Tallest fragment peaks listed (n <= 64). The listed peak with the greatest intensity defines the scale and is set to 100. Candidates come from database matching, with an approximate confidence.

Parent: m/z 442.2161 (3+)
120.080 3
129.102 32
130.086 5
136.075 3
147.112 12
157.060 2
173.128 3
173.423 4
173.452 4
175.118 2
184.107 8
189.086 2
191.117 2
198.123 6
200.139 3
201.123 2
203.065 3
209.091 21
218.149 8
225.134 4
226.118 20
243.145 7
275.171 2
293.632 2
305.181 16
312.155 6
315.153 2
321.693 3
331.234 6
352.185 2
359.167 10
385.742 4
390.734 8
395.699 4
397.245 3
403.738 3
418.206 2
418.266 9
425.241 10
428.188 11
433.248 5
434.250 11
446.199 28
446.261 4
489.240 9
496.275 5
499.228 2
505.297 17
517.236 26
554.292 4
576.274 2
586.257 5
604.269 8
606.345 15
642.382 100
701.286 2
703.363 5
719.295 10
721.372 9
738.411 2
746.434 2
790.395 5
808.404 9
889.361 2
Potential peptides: {"RSDSASDTSISAK": "99%"}
Molecular formula: C51H89N17O24
Error: -0.1 ppm
Intensity explained: 51%
Bonds covered: 10 of 12
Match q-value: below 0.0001
Taxon: [Clostridium] asparagiforme
Order taken from the database: R1-D3
Annotated peaks: y(1)-H2O 129.102 | y(1)-NH3 130.086 | y(1) 147.112 | TS internal 189.086 | y(2)-H2O 200.139 | y(2)-NH3 201.123 | SD internal 203.065 | y(2) 218.149 | b(6)-H2O^2 293.632 | y(3) 305.181 | y(7)-H2O^2 352.185 | b(3) 359.167 | y(8)-H2O^2 395.699 | a(4) 418.206 | y(4) 418.266 | b(4)-H2O 428.188 | b(4) 446.199 | a(5) 489.240 | b(5)-H2O 499.228 | y(5) 505.297 | b(5) 517.236 | a(6) 576.274 | b(6)-H2O 586.257 | b(6) 604.269 | y(6) 606.345 | b(7)-H2O 701.286 | y(7)-H2O 703.363 | b(7) 719.295 | y(7) 721.372 | y(8)-H2O 790.395 | y(8) 808.404 | b(9)-H2O 889.361
Apparently also in the isolation window: NKPVDIAK, 2+, precursor 442.76. Ions: b(2) 243.145 | y(3) 331.234 | y(4) 446.261 | b(5) 554.292 | y(6) 642.382 | b(7) 738.411

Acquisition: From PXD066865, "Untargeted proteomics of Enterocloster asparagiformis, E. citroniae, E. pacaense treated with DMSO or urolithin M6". Conditions of this sample: material: cell lysate; treatment: vehicle (DMSO); time: 4 h. Digestion: trypsin. The spectra were recorded on Orbitrap Fusion.